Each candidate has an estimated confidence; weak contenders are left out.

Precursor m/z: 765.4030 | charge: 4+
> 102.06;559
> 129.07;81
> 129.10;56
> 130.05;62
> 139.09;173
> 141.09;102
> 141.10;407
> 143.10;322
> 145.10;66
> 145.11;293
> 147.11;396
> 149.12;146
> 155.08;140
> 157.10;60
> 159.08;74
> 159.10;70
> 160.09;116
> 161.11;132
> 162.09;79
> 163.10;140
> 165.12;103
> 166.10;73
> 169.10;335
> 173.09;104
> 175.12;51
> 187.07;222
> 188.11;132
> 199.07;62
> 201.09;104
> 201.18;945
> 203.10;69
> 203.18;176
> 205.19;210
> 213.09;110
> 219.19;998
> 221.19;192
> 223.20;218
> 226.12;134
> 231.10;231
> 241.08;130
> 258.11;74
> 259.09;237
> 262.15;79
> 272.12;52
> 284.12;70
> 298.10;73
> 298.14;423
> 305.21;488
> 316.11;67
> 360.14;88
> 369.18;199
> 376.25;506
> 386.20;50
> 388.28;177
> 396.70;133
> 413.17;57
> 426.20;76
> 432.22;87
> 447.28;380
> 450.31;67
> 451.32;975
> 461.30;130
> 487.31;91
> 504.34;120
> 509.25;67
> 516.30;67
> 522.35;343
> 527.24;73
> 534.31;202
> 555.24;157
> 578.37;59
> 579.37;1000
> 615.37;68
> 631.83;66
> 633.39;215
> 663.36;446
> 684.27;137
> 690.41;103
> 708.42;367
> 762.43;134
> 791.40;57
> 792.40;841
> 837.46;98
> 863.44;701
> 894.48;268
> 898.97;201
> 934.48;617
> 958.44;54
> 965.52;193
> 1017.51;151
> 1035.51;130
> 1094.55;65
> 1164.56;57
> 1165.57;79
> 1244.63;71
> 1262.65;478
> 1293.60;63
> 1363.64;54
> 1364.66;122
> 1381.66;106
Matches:
#1 (+304.21)-AASEEAATEEAK(+304.21)PAEAGEEGAK(+304.21) (99%)
Theoretical neutral mass: 3057.5870 Da
Matched intensity: 65%
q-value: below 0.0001
From protein: Myristoylated alanine-rich C-kinase substrate (A0A3Q1EGV6)
Position in protein: 156-177
Measured neutral mass: 3057.583 Da
Stretches of unproven order: P13-A14
Fragment annotation: y3 (579.37), y1 (451.32), b5 (792.40), b6 (863.44), b7 (934.48), immonium E (102.06), b1 (376.25), tag ion (305.21), y10 (1262.65), b4 (663.36), int PAE (298.14), int PA-CO (141.10), b2 (447.28), y4 (708.42), y2 (522.35), int PA (169.10), y6 (894.48), int EE (259.09), int TE (231.10), int GE (187.07), int EAK(+304.21) (633.39), b3 (534.31), b12^2 (898.97), y7 (965.52), int PAEAGE (555.24), b8-H2O (1017.51), int AT-H2O (155.08), int EEAK(+304.21) (762.43), int EE-H2O (241.08), b8 (1035.51), b11 (1364.66), y2-H2O (504.34), int TE-H2O (213.09), int EA (201.09), int AT (173.09), y4-H2O (690.41), y5 (837.46), int TEE (360.14), int AG (129.07), b9 M+1 (1165.57), int PAEAG (426.20), int EAG (258.11), int AS (159.08), int GEE-H2O (298.10), y10-H2O (1244.63), int TE-CO (203.10), int EAK(+304.21)-H2O (615.37), b3-H2O (516.30), int GEE (316.11), y10^2 (631.83), y8 (1094.55), b10 (1293.60), b9 (1164.56), int EAA (272.12)

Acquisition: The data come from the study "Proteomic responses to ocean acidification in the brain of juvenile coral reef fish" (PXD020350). This one is from Acanthochromis polyacanthus. Recorded for this sample: material: whole brain; time: juvenile, 5 weeks old; extract: protein, tryptic peptides, SCX fractionated; mixed channels: control and elevated CO2 (short-term, long-term, inter-generational) for sensitive and tolerant parental phenotypes. The peptides come from proteins digested with trypsin. The spectra were recorded on Q Exactive HF.